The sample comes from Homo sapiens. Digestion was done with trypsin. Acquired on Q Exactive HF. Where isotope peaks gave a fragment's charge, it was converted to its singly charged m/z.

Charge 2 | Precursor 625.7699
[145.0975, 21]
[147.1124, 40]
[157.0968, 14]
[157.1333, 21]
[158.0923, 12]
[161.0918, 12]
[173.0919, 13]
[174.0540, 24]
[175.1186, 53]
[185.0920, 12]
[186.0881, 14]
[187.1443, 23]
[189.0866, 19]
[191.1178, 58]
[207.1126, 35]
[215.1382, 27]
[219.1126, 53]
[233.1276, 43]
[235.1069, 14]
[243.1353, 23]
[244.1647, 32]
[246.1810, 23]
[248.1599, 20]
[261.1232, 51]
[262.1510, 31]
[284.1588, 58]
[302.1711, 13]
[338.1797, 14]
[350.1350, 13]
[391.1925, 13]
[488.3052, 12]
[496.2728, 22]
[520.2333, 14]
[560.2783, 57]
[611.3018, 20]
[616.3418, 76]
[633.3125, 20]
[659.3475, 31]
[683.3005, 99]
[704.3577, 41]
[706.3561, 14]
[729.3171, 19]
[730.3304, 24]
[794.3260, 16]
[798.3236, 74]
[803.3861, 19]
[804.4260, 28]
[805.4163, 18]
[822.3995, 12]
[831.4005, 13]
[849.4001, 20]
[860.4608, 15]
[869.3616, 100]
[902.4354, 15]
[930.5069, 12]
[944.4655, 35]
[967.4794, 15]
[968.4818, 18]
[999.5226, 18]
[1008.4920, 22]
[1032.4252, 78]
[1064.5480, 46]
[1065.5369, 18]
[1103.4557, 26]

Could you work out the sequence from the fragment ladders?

The precursor's neutral mass is 1249.525 Da, given m/z 625.7699 and charge 2+.

y series read C-terminus first; origin at water plus a proton (19.018):
y1 175.1186: +156.1008 = R
y2 262.1510: +87.0324 = S
y3 391.1925: +129.0415 = E
y4 520.2333: +129.0408 = E
y5 683.3005: +163.0672 = Y
y6 798.3236: +115.0231 = D
y7 869.3616: +71.0380 = A
y8 1032.4252: +163.0636 = Y
y9 1103.4557: +71.0305 = A
Whole peptide (MH+) minus the last y ion: 147.08 = F

Sequence matched: FAYADYEESR (theoretical mass 1249.525 Da).

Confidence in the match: near certain, 99%
Matched peaks:
158.0923	y(1)-NH3
175.1186	y(1)
191.1178	a(2)
219.1126	b(2)
262.1510	y(2)
350.1350	int. YAD
391.1925	y(3)
520.2333	y(4)
683.3005	y(5)
798.3236	y(6)
869.3616	y(7)
1032.4252	y(8)
1103.4557	y(9)